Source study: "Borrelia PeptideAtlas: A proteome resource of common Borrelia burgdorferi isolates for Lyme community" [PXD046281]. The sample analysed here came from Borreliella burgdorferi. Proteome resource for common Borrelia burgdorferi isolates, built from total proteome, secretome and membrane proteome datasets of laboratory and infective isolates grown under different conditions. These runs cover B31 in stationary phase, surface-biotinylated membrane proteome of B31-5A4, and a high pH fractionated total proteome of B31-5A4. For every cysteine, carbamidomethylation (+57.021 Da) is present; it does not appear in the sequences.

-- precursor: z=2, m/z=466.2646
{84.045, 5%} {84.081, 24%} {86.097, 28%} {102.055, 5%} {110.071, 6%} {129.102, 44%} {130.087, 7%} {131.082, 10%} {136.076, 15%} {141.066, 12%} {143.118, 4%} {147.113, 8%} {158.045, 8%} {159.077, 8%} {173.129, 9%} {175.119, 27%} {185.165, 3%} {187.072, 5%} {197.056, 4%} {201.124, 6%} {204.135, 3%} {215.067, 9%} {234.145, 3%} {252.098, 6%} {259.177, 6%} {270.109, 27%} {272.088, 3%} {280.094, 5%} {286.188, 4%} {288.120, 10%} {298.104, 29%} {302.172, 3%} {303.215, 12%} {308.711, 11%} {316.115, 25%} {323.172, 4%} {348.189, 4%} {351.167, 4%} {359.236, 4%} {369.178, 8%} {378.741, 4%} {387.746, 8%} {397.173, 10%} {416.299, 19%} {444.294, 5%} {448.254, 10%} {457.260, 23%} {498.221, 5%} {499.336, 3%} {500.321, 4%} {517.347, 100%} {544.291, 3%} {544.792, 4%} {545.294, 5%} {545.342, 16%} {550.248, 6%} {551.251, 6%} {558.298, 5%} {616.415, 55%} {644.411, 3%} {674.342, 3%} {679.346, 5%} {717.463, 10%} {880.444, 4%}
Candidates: {"(+42.01)-SN(+0.98)ASLIKR": "99%"}
Bonds covered: 4 of 7
Neutral mass: 930.515 Da
Stretches of unproven order: S1-A3, S4-L5
Fragment matches: immonium K-NH3 (84.081), immonium L/I (86.097), a1 (102.055), y1 (175.119), y2-NH3 (286.188), a3 (288.120), b3-H2O (298.104), y2 (303.215), y5 2+ (308.711), b3 (316.115), y3 (416.299), prec-H2O 2+ (457.260), b5-H2O (498.221), y5 (616.415)